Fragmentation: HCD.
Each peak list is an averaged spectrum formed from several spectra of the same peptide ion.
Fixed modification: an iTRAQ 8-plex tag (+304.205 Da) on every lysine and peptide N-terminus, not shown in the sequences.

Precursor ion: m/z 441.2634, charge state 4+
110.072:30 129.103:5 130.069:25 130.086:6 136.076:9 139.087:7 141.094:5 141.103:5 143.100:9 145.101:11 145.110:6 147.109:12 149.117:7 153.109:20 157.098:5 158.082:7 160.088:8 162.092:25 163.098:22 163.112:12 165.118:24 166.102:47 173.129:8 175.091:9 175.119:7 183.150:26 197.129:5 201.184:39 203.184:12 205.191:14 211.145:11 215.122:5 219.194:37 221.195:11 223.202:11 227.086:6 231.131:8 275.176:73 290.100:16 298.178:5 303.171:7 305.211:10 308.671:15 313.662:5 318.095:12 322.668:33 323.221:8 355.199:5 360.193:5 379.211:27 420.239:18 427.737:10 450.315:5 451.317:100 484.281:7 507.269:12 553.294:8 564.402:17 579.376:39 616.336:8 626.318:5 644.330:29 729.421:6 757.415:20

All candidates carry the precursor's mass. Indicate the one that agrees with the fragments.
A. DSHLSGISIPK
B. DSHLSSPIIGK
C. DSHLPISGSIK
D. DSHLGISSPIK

C
Totals of matched b and y ions: 7 for A, 7 for B, 10 for C and 8 for D.

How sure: 0.99
Annotation: y1 at 451.317; y2 at 564.402; b1 at 420.239; b2 at 507.269; b3 at 644.330; b3²⁺ at 322.668; b4 at 757.415; b4²⁺ at 379.211; b5²⁺ at 427.737; b6²⁺ at 484.281; b3-H2O at 626.318; b3-H2O²⁺ at 313.662; a3 at 616.336; a4 at 729.421; internal PIS at 298.178; internal PISG at 355.199; Imm-H at 110.072; tag ion at 305.211